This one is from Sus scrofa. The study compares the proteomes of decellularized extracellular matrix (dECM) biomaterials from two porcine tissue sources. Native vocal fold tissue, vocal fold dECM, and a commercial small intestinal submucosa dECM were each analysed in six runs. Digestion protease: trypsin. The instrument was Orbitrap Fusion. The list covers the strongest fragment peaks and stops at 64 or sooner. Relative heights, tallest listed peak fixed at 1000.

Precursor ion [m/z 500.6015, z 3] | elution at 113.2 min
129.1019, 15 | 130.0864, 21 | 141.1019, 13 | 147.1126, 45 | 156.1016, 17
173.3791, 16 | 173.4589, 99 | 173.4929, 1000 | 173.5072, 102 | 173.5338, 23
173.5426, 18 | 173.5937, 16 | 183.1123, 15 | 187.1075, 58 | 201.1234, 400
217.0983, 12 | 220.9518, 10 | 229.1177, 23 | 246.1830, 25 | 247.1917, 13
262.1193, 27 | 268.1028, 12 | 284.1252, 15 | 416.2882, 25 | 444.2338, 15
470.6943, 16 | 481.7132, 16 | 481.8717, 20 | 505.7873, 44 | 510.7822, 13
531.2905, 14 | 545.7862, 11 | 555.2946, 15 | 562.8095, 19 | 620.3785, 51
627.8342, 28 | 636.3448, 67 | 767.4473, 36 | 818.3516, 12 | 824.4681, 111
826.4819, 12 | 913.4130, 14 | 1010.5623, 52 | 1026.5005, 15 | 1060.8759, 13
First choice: DIFNK[+58.0055]GFGFGLVK
Probability: 75%
Runners-up: none found
Marked peaks: 147.1126 y1 +K, 246.1830 y2 +V, 416.2882 y4 +GL, 620.3785 y6 +GF, 767.4473 y7 +F, 824.4681 y8 +G, 1010.5623 y9 +K[+58.0055], 505.7873 y9^2, 562.8095 y10^2 +N, 636.3448 y11^2 +F, 229.1177 b2 +DI, 129.1019 y1-H2O, 130.0864 y1-NH3, 627.8342 y11-NH3^2, 201.1234 a2, 262.1193 internal GFG